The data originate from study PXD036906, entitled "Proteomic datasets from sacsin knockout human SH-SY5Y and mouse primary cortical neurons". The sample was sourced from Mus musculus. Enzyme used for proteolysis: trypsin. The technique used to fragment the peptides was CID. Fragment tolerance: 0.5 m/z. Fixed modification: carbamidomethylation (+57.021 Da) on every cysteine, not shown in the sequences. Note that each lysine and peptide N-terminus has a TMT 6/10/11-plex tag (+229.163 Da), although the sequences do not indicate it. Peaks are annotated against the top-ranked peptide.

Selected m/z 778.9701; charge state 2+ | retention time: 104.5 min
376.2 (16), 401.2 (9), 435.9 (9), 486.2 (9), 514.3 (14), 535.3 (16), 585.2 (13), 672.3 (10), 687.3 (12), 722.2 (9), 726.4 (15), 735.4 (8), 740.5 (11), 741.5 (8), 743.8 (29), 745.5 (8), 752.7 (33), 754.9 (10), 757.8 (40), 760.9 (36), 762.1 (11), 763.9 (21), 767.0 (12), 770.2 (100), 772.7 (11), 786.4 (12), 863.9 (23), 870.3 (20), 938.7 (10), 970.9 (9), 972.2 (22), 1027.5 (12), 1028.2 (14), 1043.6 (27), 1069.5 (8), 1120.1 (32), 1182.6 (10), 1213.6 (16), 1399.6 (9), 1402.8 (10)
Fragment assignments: {"y6": 687.3, "y7 +V": 786.4, "y10 +ASV": 1043.6, "y12 +GL": 1213.6, "b2 +NG": 401.2, "b3 +L": 514.3, "b4 +A": 585.2, "b5 +S": 672.3, "b7 +VV": 870.3, "b9 +QA": 1069.5, "b10 +L": 1182.6, "a3": 486.2, "precursor-H2O++": 770.2}
Peptide candidates:
1. NGLASVVQALLSR 99%
Modifications: only the fixed ones
Calculated mass: 1555.9249 Da
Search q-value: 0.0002
Source protein: Serine/threonine-protein phosphatase 6 regulatory ankyrin repeat subunit C (Ankrd52, Q8BTI7)
Location: 971-983
Taxon: Mus musculus
Order not fixed by the main ion series: Q8-A9, L11-R13